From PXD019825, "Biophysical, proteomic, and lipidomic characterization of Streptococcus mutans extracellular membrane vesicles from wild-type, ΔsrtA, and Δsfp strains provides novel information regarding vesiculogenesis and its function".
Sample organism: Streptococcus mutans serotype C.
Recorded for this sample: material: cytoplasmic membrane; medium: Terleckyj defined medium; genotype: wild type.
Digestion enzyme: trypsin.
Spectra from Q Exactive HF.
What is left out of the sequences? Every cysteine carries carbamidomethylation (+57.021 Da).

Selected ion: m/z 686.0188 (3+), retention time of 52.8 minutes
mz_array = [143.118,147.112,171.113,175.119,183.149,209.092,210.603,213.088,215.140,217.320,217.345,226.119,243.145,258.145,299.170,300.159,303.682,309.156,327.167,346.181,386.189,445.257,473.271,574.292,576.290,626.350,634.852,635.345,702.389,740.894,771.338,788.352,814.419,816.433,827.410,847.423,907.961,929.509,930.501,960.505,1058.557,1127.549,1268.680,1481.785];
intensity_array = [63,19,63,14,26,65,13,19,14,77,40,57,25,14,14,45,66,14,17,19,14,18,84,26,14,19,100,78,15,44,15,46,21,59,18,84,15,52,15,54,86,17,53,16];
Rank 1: NKGEFPDPIEINKEVGNR 99%
Precursor mass error: -1.9 ppm | Intensity explained: 49% | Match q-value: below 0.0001 | Taxon: Streptococcus mutans
Peak annotations:
ion	m/z
y1 +R	175.119
y3 +GN	346.181
y4 +V	445.257
y5 +E	574.292
y6 +K	702.389
y7 +N	816.433
y8 +I	929.509
y9 +E	1058.557
y11 +PI	1268.680
y11++	634.852
y13++ +PD	740.894
y14++ +F	814.419
b2 +NK	243.145
b7	788.352
b10 +PIE	1127.549
y11-NH3++	626.350
b2-NH3	226.119
b7-NH3	771.338
b15-NH3++	847.423
internal PD	213.088
internal KE	258.145